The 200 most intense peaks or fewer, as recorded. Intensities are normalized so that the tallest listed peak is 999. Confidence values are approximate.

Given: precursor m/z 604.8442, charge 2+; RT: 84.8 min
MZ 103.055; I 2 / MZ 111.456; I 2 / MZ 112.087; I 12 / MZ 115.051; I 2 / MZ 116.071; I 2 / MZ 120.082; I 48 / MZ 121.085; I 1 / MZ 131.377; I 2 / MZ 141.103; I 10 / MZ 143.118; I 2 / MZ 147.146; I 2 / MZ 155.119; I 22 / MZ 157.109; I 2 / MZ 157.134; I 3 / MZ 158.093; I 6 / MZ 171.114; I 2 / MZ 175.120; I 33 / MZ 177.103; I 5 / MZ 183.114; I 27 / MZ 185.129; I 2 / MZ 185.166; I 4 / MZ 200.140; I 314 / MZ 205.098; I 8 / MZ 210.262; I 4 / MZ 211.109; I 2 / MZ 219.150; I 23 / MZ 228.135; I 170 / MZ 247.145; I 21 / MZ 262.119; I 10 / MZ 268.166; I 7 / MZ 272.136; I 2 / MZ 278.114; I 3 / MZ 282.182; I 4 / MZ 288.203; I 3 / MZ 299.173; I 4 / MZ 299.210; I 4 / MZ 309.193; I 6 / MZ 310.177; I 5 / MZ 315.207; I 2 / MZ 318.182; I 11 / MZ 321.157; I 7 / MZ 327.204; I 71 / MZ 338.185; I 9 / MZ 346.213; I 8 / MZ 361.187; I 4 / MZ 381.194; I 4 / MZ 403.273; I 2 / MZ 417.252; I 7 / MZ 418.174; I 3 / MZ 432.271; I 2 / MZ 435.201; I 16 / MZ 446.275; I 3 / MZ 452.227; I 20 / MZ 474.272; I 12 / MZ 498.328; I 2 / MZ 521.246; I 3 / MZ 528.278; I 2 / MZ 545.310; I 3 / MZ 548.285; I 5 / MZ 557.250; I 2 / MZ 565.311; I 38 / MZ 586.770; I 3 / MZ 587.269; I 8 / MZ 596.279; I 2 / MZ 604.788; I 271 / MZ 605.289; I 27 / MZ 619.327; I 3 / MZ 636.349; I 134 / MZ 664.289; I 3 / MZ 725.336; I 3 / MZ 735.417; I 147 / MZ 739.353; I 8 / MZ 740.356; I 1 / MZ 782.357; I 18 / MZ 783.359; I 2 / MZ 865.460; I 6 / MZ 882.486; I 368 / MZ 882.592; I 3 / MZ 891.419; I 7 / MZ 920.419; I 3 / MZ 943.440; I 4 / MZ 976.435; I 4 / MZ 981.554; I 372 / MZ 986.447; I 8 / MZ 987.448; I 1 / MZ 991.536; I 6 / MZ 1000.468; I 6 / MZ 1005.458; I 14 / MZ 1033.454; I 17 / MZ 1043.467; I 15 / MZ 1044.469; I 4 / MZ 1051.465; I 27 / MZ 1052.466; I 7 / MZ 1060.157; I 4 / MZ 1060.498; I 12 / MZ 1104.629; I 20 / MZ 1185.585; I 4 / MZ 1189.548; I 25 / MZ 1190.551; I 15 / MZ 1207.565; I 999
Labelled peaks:
112.087  imm R-NH3
120.082  imm F
121.085  imm F isotope
143.118  internal VA-CO
157.109  y1-H2O
157.134  internal AI-CO
158.093  y1-NH3
171.114  internal VA
175.120  y1
185.129  internal AI
200.140  a2
211.109  b2-NH3
219.150  internal VF-CO
228.135  b2
247.145  internal VF
278.114  internal NY
299.173  internal AIN
299.210  a3
309.193  b3-H2O
310.177  b3-NH3
318.182  internal FVA
321.157  y2-NH3
327.204  b3
338.185  y2
346.213  internal VFV
417.252  internal VFVA
435.201  y3-NH3
446.275  a4
452.227  y3
474.272  b4
548.285  y4-NH3
565.311  y4
619.327  y5-NH3
636.349  y5
735.417  y6
865.460  y7-NH3
882.486  y7
981.554  y8
Assignment: NIVFVAINYR (99%)
PTMs: none
Theoretical neutral mass: 1207.6713 Da
Mass error: +2.1 ppm
Intensity explained: 53%
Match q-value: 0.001
Protein match: Venom carboxylesterase-6 (B2D0J5)
Protein positions: 153-162
Observed mass: 1207.674 Da
Residues whose order the peaks leave open: N1-I2

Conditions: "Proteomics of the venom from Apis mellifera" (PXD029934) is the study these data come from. This one is from Apis mellifera. Conditions of this sample: material: crude venom. The digest was prepared with trypsin. Acquired on Q Exactive HF-X.